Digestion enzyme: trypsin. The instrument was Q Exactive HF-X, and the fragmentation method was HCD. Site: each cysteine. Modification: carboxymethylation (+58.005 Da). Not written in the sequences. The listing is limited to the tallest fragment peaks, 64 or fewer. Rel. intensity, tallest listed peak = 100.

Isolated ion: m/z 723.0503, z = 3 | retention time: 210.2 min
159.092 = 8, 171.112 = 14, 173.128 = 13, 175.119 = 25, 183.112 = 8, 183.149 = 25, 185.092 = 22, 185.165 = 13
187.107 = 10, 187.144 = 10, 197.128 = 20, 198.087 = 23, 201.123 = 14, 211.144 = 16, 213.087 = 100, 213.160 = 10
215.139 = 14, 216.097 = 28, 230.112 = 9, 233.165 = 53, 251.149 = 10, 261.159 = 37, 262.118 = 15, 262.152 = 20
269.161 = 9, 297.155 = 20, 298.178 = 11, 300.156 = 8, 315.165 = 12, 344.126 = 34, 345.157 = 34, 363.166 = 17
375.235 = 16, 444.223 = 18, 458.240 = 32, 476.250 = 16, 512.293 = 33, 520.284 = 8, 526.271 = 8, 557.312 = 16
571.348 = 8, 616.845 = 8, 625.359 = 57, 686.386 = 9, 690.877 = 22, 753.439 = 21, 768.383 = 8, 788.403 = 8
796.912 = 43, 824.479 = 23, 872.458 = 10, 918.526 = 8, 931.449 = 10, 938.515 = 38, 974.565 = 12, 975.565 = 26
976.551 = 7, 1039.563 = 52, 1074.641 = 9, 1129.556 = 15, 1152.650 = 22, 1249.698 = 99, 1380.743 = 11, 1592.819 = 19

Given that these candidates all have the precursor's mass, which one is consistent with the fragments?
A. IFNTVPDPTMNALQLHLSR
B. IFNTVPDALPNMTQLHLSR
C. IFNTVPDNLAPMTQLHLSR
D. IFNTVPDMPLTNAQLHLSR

Answer D: IFNTVPDMPLTNAQLHLSR. Matched ions (b and y): 11 for A, 11 for B, 11 for C and 18 for D.

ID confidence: 99%
Peak assignments:
- y1, 175.119
- y2, 262.152
- y3, 375.235
- y4, 512.293
- y6, 753.439
- y7, 824.479
- y8, 938.515
- y9, 1039.563
- y9++, 520.284
- y10, 1152.650
- y11, 1249.698
- y11++, 625.359
- y12, 1380.743
- y12++, 690.877
- y14, 1592.819
- y14++, 796.912
- b2, 261.159
- b4, 476.250
- y11-NH3++, 616.845
- y14-NH3++, 788.403
- b4-H2O, 458.240
- b5-H2O, 557.312
- a2, 233.165
- internal-TV-CO, 173.128
- internal-TV-H2O, 183.112
- internal-PL-CO, 183.149
- internal-PD-CO, 185.092
- internal-LT-CO, 187.144
- internal-VP, 197.128
- internal-NT-H2O, 198.087
- internal-TV, 201.123
- internal-PL, 211.144
- internal-PD, 213.087
- internal-LT, 215.139
- internal-NT, 216.097
- internal-LH, 251.149
- internal-FN, 262.118
- internal-NTV-H2O, 297.155
- internal-TVP, 298.178
- internal-NTV, 315.165
- internal-PDM, 344.126
- internal-FNT-H2O, 345.157
- internal-FNT, 363.166